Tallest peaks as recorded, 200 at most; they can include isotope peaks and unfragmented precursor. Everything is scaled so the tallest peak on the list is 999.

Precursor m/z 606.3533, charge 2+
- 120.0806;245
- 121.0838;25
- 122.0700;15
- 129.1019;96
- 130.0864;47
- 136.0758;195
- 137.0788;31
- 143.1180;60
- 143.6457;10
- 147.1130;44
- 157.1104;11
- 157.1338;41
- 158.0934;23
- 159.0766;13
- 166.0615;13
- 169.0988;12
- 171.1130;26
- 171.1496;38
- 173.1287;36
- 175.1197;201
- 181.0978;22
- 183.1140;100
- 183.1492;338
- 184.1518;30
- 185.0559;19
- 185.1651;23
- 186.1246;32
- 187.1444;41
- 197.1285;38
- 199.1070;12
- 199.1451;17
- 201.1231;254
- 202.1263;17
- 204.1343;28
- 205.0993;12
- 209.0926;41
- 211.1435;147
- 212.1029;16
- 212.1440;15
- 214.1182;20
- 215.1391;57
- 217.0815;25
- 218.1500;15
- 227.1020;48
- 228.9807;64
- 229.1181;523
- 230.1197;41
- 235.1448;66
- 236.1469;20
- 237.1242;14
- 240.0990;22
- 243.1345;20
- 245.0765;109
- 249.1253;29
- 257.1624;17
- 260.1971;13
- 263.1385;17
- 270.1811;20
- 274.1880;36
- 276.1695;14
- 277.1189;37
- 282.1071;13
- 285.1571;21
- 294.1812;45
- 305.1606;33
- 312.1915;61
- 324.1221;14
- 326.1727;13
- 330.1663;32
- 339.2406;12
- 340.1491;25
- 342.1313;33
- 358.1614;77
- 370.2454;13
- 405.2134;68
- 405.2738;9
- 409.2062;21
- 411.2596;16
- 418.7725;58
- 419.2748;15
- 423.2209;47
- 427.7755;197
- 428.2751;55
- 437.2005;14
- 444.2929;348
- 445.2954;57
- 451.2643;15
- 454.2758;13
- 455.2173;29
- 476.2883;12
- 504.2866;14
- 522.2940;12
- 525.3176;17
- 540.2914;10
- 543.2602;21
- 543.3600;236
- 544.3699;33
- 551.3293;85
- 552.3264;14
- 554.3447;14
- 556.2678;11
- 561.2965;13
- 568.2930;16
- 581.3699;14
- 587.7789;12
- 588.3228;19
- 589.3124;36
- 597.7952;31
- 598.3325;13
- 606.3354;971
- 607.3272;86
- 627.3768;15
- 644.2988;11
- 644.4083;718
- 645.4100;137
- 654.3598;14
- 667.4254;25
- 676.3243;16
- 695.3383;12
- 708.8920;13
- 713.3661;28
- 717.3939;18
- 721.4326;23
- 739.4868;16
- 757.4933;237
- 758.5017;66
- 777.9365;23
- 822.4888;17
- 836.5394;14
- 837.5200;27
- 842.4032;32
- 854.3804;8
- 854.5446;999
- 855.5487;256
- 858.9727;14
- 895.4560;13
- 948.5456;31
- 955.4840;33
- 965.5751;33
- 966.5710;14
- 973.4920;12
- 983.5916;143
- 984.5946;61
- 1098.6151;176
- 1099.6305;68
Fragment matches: 175.1197: y1 +R, 274.1880: y2 +V, 444.2929: y4 +GL, 543.3600: y5 +V, 644.4083: y6 +T, 757.4933: y7 +I, 854.5446: y8 +P, 427.7755: y8^2+, 983.5916: y9 +Q[Deamidated], 1098.6151: y10 +D, 229.1181: b2 +LD, 358.1614: b3 +Q[Deamidated], 455.2173: b4 +P, 568.2930: b5 +I, 158.0934: y1-NH3, 257.1624: y2-NH3, 370.2454: y3-NH3, 627.3768: y6-NH3, 739.4868: y7-H2O, 836.5394: y8-H2O, 837.5200: y8-NH3, 418.7725: y8-H2O^2+, 965.5751: y9-H2O, 340.1491: b3-H2O, 437.2005: b4-H2O, 201.1231: a2, 330.1663: a3, 143.1180: int. GL-CO, 171.1130: int. GL, 183.1492: int. PI-CO, 187.1444: int. IT-CO, 197.1285: int. IT-H2O, 199.1070: int. Q[Deamidated]P-CO, 211.1435: int. PI, 215.1391: int. IT, 217.0815: int. DQ[Deamidated]-CO, 227.1020: int. Q[Deamidated]P, 245.0765: int. DQ[Deamidated], 270.1811: int. VGL, 294.1812: int. PIT-H2O, 312.1915: int. PIT, 342.1313: int. DQ[Deamidated]P, 411.2596: int. PITV, 581.3699: int. PITVGL, 184.1518: int. PI-CO isotope, 202.1263: a2 isotope, 230.1197: b2 isotope, 419.2748: y8-H2O^2+ isotope, 428.2751: y8^2+ isotope, 445.2954: y4 isotope, 645.4100: y6 isotope, 758.5017: y7 isotope, 855.5487: y8 isotope, 966.5710: y9-H2O isotope, 984.5946: y9 isotope
Leading candidate: LDQ[Deamidated]PITVGLVR
Match confidence: 99%
PTMs: deamidation on Q3
Chemical formula: C54H94N14O17
Precursor mass error: -0.1 ppm
Intensity explained: 63%
Cleavages seen: 9 of 10
Measured neutral mass: 1210.692 Da

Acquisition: Digestion of the proteins employed trypsin. Spectra from Orbitrap Exploris 480, fragmentation method HCD.